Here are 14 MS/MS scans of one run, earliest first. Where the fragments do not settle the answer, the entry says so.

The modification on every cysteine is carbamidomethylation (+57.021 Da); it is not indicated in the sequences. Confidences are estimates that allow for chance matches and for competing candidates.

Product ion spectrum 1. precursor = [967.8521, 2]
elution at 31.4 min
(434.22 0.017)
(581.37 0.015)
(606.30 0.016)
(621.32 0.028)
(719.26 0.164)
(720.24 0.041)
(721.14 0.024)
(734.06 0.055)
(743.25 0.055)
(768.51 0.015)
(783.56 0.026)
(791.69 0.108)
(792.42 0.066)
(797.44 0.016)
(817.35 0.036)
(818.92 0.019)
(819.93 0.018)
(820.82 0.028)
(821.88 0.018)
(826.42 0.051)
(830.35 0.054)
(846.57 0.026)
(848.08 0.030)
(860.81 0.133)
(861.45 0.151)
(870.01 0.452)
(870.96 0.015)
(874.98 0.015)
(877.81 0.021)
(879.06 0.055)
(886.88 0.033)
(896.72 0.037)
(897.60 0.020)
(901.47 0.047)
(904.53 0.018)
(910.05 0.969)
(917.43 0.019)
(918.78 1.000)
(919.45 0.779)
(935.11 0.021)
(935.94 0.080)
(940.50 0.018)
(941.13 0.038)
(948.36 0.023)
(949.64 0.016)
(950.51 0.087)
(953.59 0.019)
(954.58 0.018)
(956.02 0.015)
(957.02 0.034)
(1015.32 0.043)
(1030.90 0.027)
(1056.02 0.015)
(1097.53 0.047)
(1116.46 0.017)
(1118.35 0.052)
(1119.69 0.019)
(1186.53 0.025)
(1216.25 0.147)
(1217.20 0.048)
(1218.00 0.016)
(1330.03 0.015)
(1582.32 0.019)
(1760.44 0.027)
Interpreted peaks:
434.22 y3+ +CVR
1216.25 y9+
791.69 y12++ +PRI
719.26 b6+
1015.32 b8+ +S[Phospho]E
1760.44 b14+
1118.35 y9-H3PO4+
826.42 y13-H3PO4++
621.32 b6-H3PO4+
917.43 b8-H3PO4+
918.78 p-H3PO4++
720.24 b6+ isotope
1217.20 y9+ isotope
What it could be:
1. GQS[Phospho]PRIS[Phospho]ETS[Phospho]AM[Oxidation]CVR (probable, 85%)
2. GQS[Phospho]PRISET[Phospho]S[Phospho]AM[Oxidation]CVR (unlikely, 10%)
Same sequence; the site is what is uncertain.
Bonds covered: 5 of 14 | Protein match: Synaptonemal complex protein 2 (Sycp2, Q9CUU3) | Residues whose order the peaks leave open: G1-S3, P4-I6, S7-E8, T9-M12, C13-V14

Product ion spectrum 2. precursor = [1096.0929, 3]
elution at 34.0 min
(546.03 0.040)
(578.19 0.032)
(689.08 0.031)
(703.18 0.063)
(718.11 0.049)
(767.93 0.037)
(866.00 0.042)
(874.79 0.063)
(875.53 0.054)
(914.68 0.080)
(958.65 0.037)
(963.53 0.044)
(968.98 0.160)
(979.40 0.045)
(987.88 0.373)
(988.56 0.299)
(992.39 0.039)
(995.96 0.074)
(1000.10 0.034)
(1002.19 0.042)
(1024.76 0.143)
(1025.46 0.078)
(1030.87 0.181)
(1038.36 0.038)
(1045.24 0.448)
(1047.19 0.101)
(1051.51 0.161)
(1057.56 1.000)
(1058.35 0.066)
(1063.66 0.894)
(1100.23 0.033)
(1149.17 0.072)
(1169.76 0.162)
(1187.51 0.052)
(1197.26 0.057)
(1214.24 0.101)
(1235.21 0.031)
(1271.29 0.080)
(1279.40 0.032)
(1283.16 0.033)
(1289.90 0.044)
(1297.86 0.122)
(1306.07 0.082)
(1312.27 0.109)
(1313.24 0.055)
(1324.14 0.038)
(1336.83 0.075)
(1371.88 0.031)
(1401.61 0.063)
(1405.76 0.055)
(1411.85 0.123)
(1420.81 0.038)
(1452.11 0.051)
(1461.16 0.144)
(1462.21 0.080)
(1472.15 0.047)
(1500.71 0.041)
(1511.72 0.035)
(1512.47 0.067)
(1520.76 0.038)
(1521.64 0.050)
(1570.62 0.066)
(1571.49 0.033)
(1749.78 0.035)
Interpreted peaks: -
What it could be: no confident match

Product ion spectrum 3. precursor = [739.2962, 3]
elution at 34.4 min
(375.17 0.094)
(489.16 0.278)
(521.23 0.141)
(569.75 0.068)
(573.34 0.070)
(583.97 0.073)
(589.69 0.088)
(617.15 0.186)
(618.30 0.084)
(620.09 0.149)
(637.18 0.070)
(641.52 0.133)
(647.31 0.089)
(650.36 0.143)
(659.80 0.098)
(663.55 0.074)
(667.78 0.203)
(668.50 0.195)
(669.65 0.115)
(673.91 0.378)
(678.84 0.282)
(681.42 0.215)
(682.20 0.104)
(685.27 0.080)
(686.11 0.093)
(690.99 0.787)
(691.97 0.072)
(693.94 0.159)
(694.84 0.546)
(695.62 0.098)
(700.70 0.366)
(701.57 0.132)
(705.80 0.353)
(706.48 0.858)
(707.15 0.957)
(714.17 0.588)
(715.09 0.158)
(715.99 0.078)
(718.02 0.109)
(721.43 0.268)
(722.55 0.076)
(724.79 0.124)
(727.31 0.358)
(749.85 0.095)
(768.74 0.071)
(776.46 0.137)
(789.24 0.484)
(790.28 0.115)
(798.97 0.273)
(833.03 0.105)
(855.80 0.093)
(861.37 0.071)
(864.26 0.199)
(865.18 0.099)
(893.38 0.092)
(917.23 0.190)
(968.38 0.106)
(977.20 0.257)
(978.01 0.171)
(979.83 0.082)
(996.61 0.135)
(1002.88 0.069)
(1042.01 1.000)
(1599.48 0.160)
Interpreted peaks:
489.16 y4+
617.15 y5+ +K
789.24 y7+ +GD
917.23 y9+ +GA
798.97 y15++
521.23 b5+
620.09 b6+ +V
650.36 b12++
678.84 b13++ +G
714.17 b14++ +A
1599.48 b16+ +GD
864.26 b17++ +K
977.20 b19++ +PE
1042.01 b20++ +E
968.38 b19-H2O++
790.28 y7+ isotope
What it could be:
1. SCSGEVTM[Oxidation]LCSAGAGDKPEED (confident, 99%)
Bonds covered: 9 of 20 | Protein match: PWWP domain-containing DNA repair factor 3A (Pwwp3a, Q6DID5) | Residues whose order the peaks leave open: S1-E5, T7-A12, G15-D16, P18-E19

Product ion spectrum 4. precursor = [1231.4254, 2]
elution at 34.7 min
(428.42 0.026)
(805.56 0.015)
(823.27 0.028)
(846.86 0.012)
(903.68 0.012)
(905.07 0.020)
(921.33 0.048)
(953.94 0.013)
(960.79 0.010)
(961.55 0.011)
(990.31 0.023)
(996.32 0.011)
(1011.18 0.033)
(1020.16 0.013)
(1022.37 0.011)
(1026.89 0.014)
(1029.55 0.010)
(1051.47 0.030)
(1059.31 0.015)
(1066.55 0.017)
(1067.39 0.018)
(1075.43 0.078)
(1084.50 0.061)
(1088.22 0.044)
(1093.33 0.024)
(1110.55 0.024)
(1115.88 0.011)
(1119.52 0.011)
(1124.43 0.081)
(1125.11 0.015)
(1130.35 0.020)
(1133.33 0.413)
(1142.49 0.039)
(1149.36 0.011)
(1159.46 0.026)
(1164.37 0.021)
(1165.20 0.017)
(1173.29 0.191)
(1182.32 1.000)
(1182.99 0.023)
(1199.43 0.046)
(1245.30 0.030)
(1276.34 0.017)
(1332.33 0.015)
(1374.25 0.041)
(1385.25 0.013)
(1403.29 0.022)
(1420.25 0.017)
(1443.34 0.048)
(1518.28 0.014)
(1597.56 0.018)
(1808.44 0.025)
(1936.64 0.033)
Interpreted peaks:
428.42 y4+
921.33 y9+
1088.22 y10+ +S[Phospho]
1403.29 y13+ +ADE
1011.18 y18++
1159.46 y20++ +S[Phospho]E
1245.30 b11+
1374.25 b12+ +E
823.27 y9-H3PO4+
990.31 y10-H3PO4+
1199.43 y11-H2O+
1808.44 y17-H3PO4+
1110.55 y20-H3PO4++
1276.34 b12-H3PO4+
1443.34 b13-H3PO4+
1597.56 b15-H3PO4+
1936.64 b18-H3PO4+
1182.32 p-H3PO4++
What it could be:
1. SGS[Phospho]EDEMKDADES[Phospho]PGS[Phospho]GDAPLK (probable, 90%)
Bonds covered: 7 of 21 | Protein match: Calmegin (Clgn, P52194) | Residues whose order the peaks leave open: S1-G2, S3-E4, D5-D9, A10-D11, P14-D18, A19-K22

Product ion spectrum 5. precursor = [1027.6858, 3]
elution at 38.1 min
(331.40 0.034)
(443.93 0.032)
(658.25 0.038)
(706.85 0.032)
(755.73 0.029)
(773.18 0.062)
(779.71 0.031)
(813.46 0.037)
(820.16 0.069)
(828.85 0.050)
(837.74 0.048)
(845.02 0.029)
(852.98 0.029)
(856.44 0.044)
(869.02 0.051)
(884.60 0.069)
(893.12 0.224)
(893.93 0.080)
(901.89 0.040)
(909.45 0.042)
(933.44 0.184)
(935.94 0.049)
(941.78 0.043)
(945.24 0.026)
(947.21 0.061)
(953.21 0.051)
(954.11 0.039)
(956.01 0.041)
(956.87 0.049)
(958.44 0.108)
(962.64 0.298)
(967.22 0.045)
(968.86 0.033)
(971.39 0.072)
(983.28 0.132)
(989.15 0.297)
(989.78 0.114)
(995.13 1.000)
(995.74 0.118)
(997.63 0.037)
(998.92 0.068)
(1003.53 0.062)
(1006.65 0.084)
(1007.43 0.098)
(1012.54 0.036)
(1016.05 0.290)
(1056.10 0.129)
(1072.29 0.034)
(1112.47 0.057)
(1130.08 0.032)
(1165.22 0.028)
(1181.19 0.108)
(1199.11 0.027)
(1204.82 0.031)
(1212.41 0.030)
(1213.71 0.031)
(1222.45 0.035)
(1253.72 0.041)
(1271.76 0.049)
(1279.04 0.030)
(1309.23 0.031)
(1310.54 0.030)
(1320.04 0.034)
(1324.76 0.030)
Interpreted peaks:
331.40 y2+ +RR
901.89 y14++
958.44 y15++ +I
1016.05 y16++ +D
1130.08 y18++ +DI
443.93 y7-H3PO4++
852.98 y14-H3PO4++
893.12 y14-H2O++
909.45 y15-H3PO4++
983.28 b17-H2O++ or b17-NH3++
995.13 p-H3PO4+++
What it could be:
1. S[Phospho]GSNDDS[Phospho]DIDIQEDDESDS[Phospho]ELEDRR (unlikely, 25%)
2. SGS[Phospho]NDDS[Phospho]DIDIQEDDESDS[Phospho]ELEDRR (unlikely, 20%)
3. S[Phospho]GSNDDS[Phospho]DIDIQEDDES[Phospho]DSELEDRR (unlikely, 15%)
4. S[Phospho]GS[Phospho]NDDSDIDIQEDDESDS[Phospho]ELEDRR (unlikely, 15%)
Same sequence; the site is what is uncertain.

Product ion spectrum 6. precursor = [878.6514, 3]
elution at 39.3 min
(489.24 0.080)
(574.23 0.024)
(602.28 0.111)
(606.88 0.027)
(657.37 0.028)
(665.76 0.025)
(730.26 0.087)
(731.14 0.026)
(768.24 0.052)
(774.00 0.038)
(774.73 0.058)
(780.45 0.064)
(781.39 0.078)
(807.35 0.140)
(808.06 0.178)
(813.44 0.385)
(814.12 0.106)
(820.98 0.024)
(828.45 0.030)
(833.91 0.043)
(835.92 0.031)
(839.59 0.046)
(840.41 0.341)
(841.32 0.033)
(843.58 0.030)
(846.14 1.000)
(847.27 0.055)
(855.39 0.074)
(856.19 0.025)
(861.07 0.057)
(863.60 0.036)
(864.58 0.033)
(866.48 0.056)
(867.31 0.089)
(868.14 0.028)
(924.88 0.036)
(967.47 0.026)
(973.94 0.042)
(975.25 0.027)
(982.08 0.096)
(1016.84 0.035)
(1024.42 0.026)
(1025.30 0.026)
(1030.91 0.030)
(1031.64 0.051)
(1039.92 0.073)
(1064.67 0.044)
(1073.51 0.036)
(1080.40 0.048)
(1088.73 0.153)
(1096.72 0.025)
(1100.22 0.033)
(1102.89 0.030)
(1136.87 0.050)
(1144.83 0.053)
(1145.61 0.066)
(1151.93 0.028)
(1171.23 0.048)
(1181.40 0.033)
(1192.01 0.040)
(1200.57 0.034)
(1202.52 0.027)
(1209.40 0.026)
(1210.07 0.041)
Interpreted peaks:
489.24 y4+
602.28 y5+ +I
730.26 y6+ +Q
843.58 y7+ +L
973.94 y15++
1030.91 y16++ +N
574.23 b5+
855.39 b7+ +NS[Phospho]
982.08 y16-H3PO4++
1024.42 b17-H3PO4++
1181.40 b20-H3PO4++
1088.73 y17++ or b18-H3PO4++
846.14 p-H3PO4+++
731.14 y6+ isotope
856.19 b7+ isotope
What it could be:
1. SEELDNS[Phospho]S[Phospho]S[Phospho]DDEDKLQIQEGR (probable, 90%)
Bonds covered: 7 of 20 | Protein match: Probable helicase senataxin (Setx, A2AKX3) | Residues whose order the peaks leave open: S1-D5, S8-K14, Q18-R21

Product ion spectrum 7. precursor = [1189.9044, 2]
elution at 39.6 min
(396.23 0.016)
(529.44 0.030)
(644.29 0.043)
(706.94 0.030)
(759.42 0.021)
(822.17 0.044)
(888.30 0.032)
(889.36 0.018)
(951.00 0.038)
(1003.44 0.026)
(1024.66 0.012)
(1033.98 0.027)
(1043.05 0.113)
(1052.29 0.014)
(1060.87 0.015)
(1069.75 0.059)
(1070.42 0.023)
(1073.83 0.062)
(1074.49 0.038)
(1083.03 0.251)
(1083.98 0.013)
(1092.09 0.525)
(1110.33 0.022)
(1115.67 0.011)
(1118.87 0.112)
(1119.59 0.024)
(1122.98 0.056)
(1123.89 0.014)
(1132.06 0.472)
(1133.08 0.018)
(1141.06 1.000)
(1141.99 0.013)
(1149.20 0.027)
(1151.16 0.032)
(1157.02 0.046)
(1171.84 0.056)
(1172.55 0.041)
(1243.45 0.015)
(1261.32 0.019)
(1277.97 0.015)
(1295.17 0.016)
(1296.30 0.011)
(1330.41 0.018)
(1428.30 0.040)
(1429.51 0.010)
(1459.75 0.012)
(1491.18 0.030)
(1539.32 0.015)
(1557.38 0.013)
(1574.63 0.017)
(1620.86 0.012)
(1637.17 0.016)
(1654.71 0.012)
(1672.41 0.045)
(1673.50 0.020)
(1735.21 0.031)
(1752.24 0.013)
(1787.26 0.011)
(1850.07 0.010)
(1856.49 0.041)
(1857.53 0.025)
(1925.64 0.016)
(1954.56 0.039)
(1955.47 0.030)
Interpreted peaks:
644.29 y5+
759.42 y6+ +D
888.30 y7+ +E
1003.44 y8+ +D
1132.06 y9+ +E
1428.30 y11+ +S[Phospho]E
1672.41 y13+ +DE
1954.56 y15+ +S[Phospho]D
706.94 b5+
822.17 b6+ +D
951.00 b7+ +E
1491.18 b11+
1735.21 b13+ +ED
1330.41 y11-H3PO4+
1574.63 y13-H3PO4+
1856.49 y15-H3PO4+
1149.20 b9-H3PO4+
1637.17 b13-H3PO4+
1752.24 b14-H3PO4+
1141.06 p-H3PO4++
889.36 y7+ isotope
1133.08 y9+ isotope
1673.50 y13+ isotope
1857.53 y15-H3PO4+ isotope
1955.47 y15+ isotope
What it could be:
1. RTS[Phospho]S[Phospho]DDES[Phospho]EEDEDDLLQR (possible, 55%)
2. RT[Phospho]SS[Phospho]DDES[Phospho]EEDEDDLLQR (unlikely, 25%)
3. RT[Phospho]S[Phospho]SDDES[Phospho]EEDEDDLLQR (unlikely, 20%)
Same sequence; the site is what is uncertain.
Protein match: U3 small nucleolar RNA-associated protein 18 homolog (Utp18, Q5SSI6)

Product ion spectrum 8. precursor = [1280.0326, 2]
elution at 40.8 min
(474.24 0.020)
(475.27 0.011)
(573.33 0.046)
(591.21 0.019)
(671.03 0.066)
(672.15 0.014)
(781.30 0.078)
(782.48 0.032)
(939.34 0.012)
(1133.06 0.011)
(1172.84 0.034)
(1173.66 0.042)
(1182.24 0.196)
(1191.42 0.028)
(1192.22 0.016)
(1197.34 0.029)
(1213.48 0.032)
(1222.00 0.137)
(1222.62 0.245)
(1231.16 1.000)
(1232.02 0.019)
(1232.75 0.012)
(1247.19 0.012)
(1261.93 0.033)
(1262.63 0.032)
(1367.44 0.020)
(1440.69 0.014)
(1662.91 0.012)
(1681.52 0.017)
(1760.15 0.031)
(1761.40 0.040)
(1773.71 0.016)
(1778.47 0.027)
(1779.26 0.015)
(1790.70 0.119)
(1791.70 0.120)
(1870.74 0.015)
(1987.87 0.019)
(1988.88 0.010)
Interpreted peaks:
781.30 y7+
939.34 y9+ +SA
1197.34 y12+ +GSN
1778.47 b17+
591.21 b5-H3PO4+
671.03 b5-H2O+
1761.40 b17-NH3+
1987.87 b20-H3PO4+
1231.16 p-H3PO4++
782.48 y7+ isotope
1988.88 b20-H3PO4+ isotope
What it could be:
1. SRS[Phospho]PT[Phospho]PPS[Phospho]AAGLGSNSAPPIPDSR (unlikely, 30%)
2. S[Phospho]RS[Phospho]PTPPS[Phospho]AAGLGSNSAPPIPDSR (unlikely, 25%)
3. S[Phospho]RS[Phospho]PT[Phospho]PPSAAGLGSNSAPPIPDSR (unlikely, 15%)
4. S[Phospho]RSPT[Phospho]PPS[Phospho]AAGLGSNSAPPIPDSR (unlikely, 10%)
Same sequence; the site is what is uncertain.

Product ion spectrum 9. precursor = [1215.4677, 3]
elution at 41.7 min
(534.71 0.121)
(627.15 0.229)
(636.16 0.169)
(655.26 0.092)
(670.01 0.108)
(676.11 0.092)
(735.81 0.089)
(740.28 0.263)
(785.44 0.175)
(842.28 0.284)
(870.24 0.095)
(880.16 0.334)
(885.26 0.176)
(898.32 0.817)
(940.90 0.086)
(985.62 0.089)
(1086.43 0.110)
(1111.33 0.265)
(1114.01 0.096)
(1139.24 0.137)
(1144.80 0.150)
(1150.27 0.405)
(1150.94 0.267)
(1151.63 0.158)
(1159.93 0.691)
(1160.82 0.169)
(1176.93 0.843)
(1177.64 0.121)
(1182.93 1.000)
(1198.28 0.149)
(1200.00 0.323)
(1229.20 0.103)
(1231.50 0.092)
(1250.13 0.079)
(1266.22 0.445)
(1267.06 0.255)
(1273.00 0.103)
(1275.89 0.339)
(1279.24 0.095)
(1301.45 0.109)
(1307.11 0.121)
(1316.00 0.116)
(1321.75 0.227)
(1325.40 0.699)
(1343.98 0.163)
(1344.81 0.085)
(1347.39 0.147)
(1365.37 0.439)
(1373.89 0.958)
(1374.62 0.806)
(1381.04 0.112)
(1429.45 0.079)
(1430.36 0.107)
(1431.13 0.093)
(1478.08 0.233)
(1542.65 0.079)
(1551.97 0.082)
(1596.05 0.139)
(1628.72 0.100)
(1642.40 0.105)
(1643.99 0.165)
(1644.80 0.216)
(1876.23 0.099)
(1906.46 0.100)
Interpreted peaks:
842.28 y8+
1086.43 y10+ +ED
627.15 y11++ +S[Phospho]
885.26 y16++
1266.22 y22++
1373.89 y24++ +SQ
1551.97 y27++ +EII
1644.80 y29++ +GE
1176.93 y31+++ +LQ
898.32 b8+
1325.40 b12+
735.81 y14-H3PO4++
940.90 y17-H2O++
1111.33 y20-H3PO4++
1200.00 y21-H2O++
1478.08 y26-H2O++
1542.65 y27-H2O++
785.44 y7+ or b7+
1139.24 b20++ or y30+++
1159.93 y21-H3PO4++ or y20++
1430.36 y25++ or b25++
1642.40 b29++ or b14-NH3+
1182.93 p-H3PO4+++
What it could be:
1. DLQGEEIISQDPS[Phospho]S[Phospho]SESNAEDS[Phospho]EDGVTSHVSR (unlikely, 10%)
2. DLQGEEIISQDPS[Phospho]SS[Phospho]ESNAEDS[Phospho]EDGVTSHVSR (unlikely, 5%)
3. DLQGEEIISQDPS[Phospho]S[Phospho]SESNAEDSEDGVTS[Phospho]HVSR (unlikely, 5%)
4. DLQGEEIISQDPS[Phospho]S[Phospho]SESNAEDSEDGVTSHVS[Phospho]R (unlikely, 5%)
Same sequence; the site is what is uncertain.

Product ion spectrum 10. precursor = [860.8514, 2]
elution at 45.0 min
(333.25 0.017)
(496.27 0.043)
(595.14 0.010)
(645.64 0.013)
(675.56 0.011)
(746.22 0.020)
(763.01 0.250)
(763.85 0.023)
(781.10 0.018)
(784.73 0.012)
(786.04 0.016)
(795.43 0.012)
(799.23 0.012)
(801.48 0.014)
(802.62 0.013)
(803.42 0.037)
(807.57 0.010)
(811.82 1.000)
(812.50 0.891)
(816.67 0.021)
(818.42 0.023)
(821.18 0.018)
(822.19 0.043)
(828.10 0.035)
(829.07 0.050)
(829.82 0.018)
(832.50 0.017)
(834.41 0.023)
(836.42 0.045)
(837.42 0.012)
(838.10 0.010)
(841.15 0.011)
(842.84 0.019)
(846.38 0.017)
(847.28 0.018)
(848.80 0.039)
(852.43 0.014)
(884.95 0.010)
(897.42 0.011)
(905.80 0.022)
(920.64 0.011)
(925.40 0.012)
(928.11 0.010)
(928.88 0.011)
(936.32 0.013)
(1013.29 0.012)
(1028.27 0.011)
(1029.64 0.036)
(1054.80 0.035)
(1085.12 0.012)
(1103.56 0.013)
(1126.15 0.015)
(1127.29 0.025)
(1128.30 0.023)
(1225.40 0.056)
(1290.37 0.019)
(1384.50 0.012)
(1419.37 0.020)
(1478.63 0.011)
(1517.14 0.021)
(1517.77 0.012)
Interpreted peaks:
496.27 y4+
1225.40 b9+
1127.29 b9-H3PO4+
811.82 p-H3PO4++
What it could be:
1. T[Phospho]RS[Phospho]LS[Phospho]VEIVYEGK (probable, 85%)
Bonds covered: 1 of 12 | Protein match: E3 ubiquitin-protein ligase Topors (Topors, Q80Z37) | Residues whose order the peaks leave open: T1-V9, Y10-K13

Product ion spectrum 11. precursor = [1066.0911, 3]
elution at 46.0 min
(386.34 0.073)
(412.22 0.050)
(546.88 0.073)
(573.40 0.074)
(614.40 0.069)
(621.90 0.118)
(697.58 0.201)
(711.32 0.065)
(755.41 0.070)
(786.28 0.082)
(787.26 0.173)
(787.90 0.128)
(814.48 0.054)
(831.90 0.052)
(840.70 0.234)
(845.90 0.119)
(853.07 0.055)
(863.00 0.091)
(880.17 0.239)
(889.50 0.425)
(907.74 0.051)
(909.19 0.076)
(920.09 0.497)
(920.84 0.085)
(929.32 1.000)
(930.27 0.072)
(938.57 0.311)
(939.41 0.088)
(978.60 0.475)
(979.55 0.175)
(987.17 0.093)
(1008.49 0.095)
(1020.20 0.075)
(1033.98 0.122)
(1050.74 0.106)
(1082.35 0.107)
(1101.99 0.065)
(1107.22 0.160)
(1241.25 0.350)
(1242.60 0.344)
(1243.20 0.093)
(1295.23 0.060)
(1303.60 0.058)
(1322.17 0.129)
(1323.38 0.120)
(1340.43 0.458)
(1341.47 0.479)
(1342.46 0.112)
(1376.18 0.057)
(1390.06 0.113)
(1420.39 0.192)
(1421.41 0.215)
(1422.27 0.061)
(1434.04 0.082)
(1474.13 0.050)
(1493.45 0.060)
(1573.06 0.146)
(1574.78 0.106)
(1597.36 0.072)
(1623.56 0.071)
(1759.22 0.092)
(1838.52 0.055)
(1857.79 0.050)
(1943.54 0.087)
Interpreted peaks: -
What it could be: none found

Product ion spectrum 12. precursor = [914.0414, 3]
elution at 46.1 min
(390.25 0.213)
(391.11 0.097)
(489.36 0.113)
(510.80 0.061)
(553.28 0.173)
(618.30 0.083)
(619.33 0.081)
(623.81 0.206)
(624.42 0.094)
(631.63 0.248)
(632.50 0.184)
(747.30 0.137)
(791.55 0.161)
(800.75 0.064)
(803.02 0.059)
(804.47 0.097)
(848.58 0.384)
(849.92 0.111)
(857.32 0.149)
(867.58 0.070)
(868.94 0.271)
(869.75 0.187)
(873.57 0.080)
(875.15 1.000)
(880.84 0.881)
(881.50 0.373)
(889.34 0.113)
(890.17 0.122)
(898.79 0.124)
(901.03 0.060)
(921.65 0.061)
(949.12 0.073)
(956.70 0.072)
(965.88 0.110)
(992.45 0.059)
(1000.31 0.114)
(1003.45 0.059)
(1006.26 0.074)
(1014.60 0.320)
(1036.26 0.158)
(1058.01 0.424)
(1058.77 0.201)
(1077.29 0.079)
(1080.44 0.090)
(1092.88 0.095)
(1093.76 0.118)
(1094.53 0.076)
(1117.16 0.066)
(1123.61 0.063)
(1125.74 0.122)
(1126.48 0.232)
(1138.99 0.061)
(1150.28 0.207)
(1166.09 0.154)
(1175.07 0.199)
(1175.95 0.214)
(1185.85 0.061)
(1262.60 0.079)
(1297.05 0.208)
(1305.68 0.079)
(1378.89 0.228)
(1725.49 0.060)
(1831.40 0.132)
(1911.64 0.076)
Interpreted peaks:
390.25 y3+ +NEK
489.36 y4+ +V
618.30 y5+ +E
747.30 y6+ +E
1036.26 y8+ +EC
1262.60 y10+ +PE
631.63 y10++
1014.60 y16++
1058.01 y17++ +S
1093.76 y18++ +A
1150.28 y19++ +L
1185.85 y20++ +A
553.28 b6+
624.42 b7+ +A
1125.74 b20++
1175.95 b21++ +V
1297.05 b23++ +NE
889.34 y7-H2O+
890.17 y7-NH3+
965.88 y16-H3PO4++
1077.29 b20-H3PO4++
1117.16 b20-H2O++
880.84 p-H3PO4+++
What it could be:
1. LAALALASS[Phospho]EN[Deamidated]S[Phospho]STPEECEEVNEK as its M+1 isotope (possible, 45%)
2. LAALALASSENS[Phospho]ST[Phospho]PEECEEVNEK as its M+2 isotope (unlikely, 20%)
3. LAALALASSENS[Phospho]S[Phospho]TPEECEEVNEK as its M+2 isotope (unlikely, 10%)
4. LAALALASSENSS[Phospho]T[Phospho]PEECEEVNEK as its M+2 isotope (unlikely, 10%)
Protein match: Nucleolar protein 56 (Nop56, Q9D6Z1)

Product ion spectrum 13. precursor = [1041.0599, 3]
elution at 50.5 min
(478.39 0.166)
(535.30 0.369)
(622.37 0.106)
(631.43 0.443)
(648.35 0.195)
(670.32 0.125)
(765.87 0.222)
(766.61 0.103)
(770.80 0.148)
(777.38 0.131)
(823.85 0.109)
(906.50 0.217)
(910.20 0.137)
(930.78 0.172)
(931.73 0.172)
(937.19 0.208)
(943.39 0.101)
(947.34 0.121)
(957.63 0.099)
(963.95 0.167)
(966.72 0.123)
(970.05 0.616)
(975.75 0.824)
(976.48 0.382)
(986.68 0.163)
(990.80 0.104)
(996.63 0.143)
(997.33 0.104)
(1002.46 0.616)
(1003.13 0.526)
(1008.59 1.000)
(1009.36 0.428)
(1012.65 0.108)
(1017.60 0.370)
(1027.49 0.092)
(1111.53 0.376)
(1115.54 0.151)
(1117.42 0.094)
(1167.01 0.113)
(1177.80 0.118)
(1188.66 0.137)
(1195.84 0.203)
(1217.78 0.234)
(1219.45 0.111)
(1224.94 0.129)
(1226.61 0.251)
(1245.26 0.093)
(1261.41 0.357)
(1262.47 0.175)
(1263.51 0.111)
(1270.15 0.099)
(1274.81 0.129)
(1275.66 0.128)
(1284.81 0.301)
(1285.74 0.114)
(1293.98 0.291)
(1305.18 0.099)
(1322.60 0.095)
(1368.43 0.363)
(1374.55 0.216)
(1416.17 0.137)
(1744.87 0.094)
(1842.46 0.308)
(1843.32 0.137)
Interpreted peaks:
478.39 y4+
535.30 y5+ +G
648.35 y6+ +I
777.38 y7+ +E
906.50 y8+ +E
1261.41 y11+ +PEE
631.43 y11++
1374.55 y12+ +L
765.87 y13++ +R
1217.78 y20++
1274.81 y21++ +D
1368.43 y22++ +W
1293.98 b20++
1322.60 b21++ +G
670.32 b5-H2O+
1188.66 b19-H3PO4++
1245.26 b20-H3PO4++
930.78 b14++ or b15-H3PO4++
1008.59 p-H3PO4+++
1262.47 y11+ isotope
What it could be:
1. EQEWDS[Phospho]S[Phospho]S[Phospho]DGTERLPEEEEIGPFSK (possible, 55%)
2. EQEWDS[Phospho]SS[Phospho]DGT[Phospho]ERLPEEEEIGPFSK (unlikely, 20%)
3. EQEWDSS[Phospho]S[Phospho]DGT[Phospho]ERLPEEEEIGPFSK (unlikely, 15%)
4. EQEWDS[Phospho]S[Phospho]SDGT[Phospho]ERLPEEEEIGPFSK (unlikely, 10%)
Same sequence; the site is what is uncertain.
Protein match: Transcriptional regulator ATRX (Atrx, Q61687)

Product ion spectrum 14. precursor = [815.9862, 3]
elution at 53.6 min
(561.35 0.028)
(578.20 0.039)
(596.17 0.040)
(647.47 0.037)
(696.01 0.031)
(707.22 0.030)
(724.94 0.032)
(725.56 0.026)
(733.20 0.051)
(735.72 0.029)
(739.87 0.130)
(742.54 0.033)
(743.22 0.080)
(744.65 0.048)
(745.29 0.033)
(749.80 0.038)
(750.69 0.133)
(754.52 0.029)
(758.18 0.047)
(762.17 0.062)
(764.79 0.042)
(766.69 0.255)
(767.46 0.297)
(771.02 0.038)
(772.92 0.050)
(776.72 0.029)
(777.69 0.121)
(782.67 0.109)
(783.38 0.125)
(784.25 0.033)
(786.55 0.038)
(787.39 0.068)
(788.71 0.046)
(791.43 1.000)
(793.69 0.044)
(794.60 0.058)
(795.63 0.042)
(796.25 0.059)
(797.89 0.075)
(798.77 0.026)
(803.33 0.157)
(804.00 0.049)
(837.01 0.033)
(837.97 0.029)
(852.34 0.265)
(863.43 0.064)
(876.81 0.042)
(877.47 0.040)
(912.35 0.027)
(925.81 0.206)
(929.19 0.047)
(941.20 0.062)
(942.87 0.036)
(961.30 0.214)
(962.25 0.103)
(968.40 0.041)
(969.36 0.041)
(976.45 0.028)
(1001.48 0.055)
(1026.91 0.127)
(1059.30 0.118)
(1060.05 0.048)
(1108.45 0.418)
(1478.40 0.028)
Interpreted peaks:
1478.40 y12+
739.87 y12++
852.34 y14++ +PK
925.81 y15++ +F
961.30 y16++ +A
1026.91 y17++ +M
1108.45 y18++ +Y
782.67 y19+++ +E
596.17 b5+
743.22 b6+ +F
968.40 b8+ +PK
803.33 y14-H3PO4++
912.35 y16-H3PO4++
1059.30 y18-H3PO4++
578.20 b5-H2O+
1001.48 b17-H3PO4++
783.38 p-H3PO4+++
What it could be:
1. TEYMAFPKPFES[Phospho]S[Phospho]SS[Phospho]LGAEK (unlikely, 30%)
2. TEYMAFPKPFES[Phospho]SS[Phospho]S[Phospho]LGAEK (unlikely, 25%)
3. TEYMAFPKPFESS[Phospho]S[Phospho]S[Phospho]LGAEK (unlikely, 20%)
4. TEYMAFPKPFES[Phospho]S[Phospho]S[Phospho]SLGAEK (unlikely, 20%)
Same sequence; the site is what is uncertain.
Protein match: Pericentriolar material 1 protein (Pcm1, Q9R0L6)

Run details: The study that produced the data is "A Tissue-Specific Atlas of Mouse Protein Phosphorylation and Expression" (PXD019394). Sampled organism(s): Mus musculus. Sample details: run type: fraction series; material: testis; extract: phosphopeptides, SCX-IMAC enrichment; fraction: 2. Digestion enzyme: trypsin. Acquisition details: instrument LTQ Orbitrap, fragmentation CID. The fragment scans are low resolution (about ±0.5 m/z).